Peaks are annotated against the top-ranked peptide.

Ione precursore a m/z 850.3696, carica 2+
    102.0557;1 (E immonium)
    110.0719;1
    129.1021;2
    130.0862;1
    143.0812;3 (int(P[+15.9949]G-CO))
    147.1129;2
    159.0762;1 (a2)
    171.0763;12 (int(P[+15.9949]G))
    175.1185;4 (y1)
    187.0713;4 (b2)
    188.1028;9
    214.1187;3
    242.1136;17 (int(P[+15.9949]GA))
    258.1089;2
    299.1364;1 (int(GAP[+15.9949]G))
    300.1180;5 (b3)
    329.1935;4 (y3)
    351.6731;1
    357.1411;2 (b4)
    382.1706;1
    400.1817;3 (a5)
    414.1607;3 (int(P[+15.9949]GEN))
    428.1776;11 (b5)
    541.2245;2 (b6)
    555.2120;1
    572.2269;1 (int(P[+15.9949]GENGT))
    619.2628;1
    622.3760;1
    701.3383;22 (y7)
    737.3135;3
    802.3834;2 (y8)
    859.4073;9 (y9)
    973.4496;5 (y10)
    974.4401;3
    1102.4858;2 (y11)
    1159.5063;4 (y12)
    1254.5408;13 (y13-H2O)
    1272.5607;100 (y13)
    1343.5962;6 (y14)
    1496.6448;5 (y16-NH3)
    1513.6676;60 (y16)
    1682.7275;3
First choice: GEP[+15.9949]GAP[+15.9949]GENGTP[+15.9949]GAMGPR, 0.70 / GEP[+15.9949]GAP[+15.9949]GENGTPGAM[+15.9949]GPR, 0.20
Species: Danio rerio | Observed mass: 1698.725 Da

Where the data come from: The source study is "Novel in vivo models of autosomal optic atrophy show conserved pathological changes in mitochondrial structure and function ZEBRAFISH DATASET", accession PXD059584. The specimen is from Danio rerio. Recorded for this sample: material: larval heads. Proteins were proteolysed with trypsin. Mass spectrometer used: Q Exactive. Processing: isotope clusters collapsed and converted to charge 1; other peaks left as measured.